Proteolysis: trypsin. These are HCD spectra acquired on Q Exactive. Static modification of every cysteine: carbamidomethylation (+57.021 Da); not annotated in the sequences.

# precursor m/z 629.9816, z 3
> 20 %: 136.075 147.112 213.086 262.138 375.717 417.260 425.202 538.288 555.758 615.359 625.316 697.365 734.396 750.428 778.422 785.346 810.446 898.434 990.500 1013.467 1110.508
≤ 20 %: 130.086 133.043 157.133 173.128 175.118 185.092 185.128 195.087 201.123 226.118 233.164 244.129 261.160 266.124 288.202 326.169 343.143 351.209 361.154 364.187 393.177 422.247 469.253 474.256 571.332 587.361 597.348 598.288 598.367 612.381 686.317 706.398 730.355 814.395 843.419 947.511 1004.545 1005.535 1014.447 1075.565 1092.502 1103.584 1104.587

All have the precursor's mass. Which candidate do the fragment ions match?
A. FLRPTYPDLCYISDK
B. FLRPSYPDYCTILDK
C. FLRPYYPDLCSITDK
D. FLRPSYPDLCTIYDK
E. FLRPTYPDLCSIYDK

E
Matched b and y ions per candidate: 16 for A, 5 for B, 6 for C, 8 for D and 18 for E.

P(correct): 99%
Marked peaks:
130.086 y1-NH3+
133.043 imm(C(cam))
136.075 imm(Y)
147.112 y1+
173.128 SI-CO internal
185.092 PD-CO internal
201.123 SI internal
213.086 PD internal
233.164 a2+
244.129 y2-H2O+
261.160 b2+
262.138 y2+
326.169 PDL internal
343.143 LCS-H2O internal
361.154 LCS internal
364.187 SIY internal
393.177 y6++
417.260 b3+
425.202 y3+
538.288 y4+
555.758 y9++
587.361 a5+
597.348 b5-H2O+
615.359 b5+
625.316 y5+
686.317 PDLCSI internal
750.428 a6+
778.422 b6+
785.346 y6+
814.395 y13++
898.434 y7+
990.500 b8+
1013.467 y8+
1092.502 y9-H2O+
1103.584 b9+
1104.587 b9+ M+1
1110.508 y9+